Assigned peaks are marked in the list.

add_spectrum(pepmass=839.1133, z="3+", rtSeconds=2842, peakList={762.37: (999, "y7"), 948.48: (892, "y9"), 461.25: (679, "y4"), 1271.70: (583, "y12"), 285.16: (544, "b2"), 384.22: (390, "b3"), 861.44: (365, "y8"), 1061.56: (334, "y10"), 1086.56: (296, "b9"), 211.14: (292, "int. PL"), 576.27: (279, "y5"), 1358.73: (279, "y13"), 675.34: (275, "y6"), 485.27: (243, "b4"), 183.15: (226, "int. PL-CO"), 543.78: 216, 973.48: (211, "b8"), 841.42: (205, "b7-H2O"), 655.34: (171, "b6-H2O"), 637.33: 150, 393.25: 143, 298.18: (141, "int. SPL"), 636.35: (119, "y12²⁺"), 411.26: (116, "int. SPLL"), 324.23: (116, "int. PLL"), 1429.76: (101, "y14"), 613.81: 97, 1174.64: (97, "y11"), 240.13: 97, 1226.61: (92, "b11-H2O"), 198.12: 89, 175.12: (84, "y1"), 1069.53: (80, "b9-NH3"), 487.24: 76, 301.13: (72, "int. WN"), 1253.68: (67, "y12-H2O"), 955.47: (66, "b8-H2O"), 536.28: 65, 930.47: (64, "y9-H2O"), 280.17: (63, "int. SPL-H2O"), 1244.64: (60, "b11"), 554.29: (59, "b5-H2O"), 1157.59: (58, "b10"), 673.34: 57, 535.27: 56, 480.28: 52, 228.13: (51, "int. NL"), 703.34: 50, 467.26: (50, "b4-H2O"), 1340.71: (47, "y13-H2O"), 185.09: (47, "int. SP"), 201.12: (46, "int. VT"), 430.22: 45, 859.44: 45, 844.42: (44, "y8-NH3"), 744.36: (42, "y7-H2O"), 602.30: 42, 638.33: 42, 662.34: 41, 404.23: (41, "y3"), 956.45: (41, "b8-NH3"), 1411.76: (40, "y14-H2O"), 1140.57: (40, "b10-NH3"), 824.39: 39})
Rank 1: (+57.02)-LNVTSTWNLASPLLSVSVDGTQR
Probability correct: 30%
Also possible: none of these, 70%
Measured neutral mass: 2514.318 Da

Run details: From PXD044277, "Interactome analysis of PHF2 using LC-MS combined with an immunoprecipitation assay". The material is from Homo sapiens. Recorded for this sample: strain: HepG2; material: cells; genotype: overexpression of Flag/SBP-tagged PHF2; extract: streptavidin affinity pull-down; treatment: bait: Flag/SBP-PHF2. Proteins were digested with trypsin. Spectra were recorded on Q Exactive using HCD fragmentation.